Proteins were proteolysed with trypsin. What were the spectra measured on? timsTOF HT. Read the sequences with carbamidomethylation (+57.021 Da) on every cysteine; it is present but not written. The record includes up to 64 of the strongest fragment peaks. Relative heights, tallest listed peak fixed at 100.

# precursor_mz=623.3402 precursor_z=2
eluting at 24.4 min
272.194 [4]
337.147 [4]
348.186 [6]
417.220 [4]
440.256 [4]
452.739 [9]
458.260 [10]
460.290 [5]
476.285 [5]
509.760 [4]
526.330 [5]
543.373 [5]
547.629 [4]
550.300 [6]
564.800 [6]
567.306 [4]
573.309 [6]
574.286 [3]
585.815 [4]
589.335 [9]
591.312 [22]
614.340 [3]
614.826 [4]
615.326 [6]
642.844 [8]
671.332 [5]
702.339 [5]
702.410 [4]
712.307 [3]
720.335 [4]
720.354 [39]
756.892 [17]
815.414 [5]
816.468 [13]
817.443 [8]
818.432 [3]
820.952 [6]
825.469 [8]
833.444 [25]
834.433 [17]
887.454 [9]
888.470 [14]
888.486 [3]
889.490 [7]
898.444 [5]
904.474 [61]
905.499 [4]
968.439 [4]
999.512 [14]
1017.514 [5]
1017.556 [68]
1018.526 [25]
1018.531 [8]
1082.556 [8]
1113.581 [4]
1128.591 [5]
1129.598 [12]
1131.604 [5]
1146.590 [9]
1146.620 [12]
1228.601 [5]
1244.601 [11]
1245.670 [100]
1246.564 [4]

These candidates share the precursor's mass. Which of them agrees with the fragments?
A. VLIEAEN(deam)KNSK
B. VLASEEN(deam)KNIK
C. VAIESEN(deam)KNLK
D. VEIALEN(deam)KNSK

D
Matched b and y ions: 6 for A, 1 for B, 3 for C and 11 for D.

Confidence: almost certain
Identified fragments: 348.186 -> y3 | 476.285 -> y4 | 591.312 -> y5 | 720.354 -> y6 | 833.444 -> y7 | 417.220 -> y7 2+ | 904.474 -> y8 | 452.739 -> y8 2+ | 1017.556 -> y9 | 1146.590 -> y10 | 526.330 -> b5 | 573.309 -> y5-H2O | 574.286 -> y5-NH3 | 702.339 -> y6-H2O | 815.414 -> y7-H2O | 887.454 -> y8-NH3 | 1128.591 -> y10-H2O | 564.800 -> y10-H2O 2+ | 1082.556 -> b10-NH3 | 614.340 -> precursor-H2O 2+ | 614.826 -> precursor-NH3 2+ | 1245.670 -> precursor